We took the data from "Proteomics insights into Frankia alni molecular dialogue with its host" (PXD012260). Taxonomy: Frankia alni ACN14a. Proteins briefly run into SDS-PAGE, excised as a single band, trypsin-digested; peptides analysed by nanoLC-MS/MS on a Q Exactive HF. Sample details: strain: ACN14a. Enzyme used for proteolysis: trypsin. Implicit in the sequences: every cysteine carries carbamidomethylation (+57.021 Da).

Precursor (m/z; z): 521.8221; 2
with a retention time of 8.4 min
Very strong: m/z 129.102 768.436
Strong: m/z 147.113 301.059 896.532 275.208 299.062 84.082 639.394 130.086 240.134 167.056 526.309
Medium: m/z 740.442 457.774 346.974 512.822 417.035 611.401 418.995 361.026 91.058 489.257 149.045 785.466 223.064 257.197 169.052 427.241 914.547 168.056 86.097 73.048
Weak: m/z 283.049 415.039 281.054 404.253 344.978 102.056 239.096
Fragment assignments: 147.113: y1 +K | 275.208: y2 +K | 404.253: y3 +E | 427.241: b4 | 526.309: b5 +V | 639.394: b6 +L | 768.436: b7 +E | 896.532: b8 +K | 129.102: y1-H2O | 130.086: y1-NH3 | 257.197: y2-H2O | 611.401: a6 | 740.442: a7 | 512.822: parent-H2O^2 | 84.082: imm K-NH3 | 86.097: imm L/I | 102.056: imm E
Assignment: GRNVVLEKK
Chance of being right: 0.99
Modifications: none | Monoisotopic mass: 1041.6295 Da | Bonds covered: 5 of 8 | Precursor neutral mass: 1041.630 Da | Stretches of unproven order: G1-V4